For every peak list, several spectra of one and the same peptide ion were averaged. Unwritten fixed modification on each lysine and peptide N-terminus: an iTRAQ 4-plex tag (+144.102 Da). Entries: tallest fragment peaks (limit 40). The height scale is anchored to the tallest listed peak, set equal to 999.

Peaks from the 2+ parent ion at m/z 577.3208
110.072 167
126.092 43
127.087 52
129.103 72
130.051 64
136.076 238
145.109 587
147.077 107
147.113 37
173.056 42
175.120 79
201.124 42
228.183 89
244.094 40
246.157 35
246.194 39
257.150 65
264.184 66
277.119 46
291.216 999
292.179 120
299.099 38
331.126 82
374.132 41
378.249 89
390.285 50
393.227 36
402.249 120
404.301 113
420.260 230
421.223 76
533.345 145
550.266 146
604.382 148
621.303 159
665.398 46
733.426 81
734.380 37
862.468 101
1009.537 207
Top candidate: FEEALEK [0.99]
Modifications: only the fixed ones; Calculated monoisotopic mass: 1152.6270 Da; Share of listed intensity explained: 61%; Residues whose order the peaks leave open: none
Peak assignments:
110.072 167 [?]
126.092 43 [?]
127.087 52 [?]
129.103 72 [?]
130.051 64 [?]
136.076 238 [?]
145.109 587 [tag ion]
147.077 107 [?]
147.113 37 [?]
173.056 42 [?]
175.120 79 [?]
201.124 42 [?]
228.183 89 [?]
244.094 40 [?]
246.157 35 [?]
246.194 39 [?]
257.150 65 [?]
264.184 66 [a1]
277.119 46 [?]
291.216 999 [y1]
292.179 120 [b1]
299.099 38 [?]
331.126 82 [?]
374.132 41 [?]
378.249 89 [?]
390.285 50 [?]
393.227 36 [a2]
402.249 120 [y2-H2O]
404.301 113 [?]
420.260 230 [y2]
421.223 76 [b2]
533.345 145 [y3]
550.266 146 [b3]
604.382 148 [y4]
621.303 159 [b4]
665.398 46 [?]
733.426 81 [y5]
734.380 37 [?]
862.468 101 [y6]
1009.537 207 [?]

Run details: Sampled organism(s): Plasmodium falciparum. Fragmentation was carried out by HCD.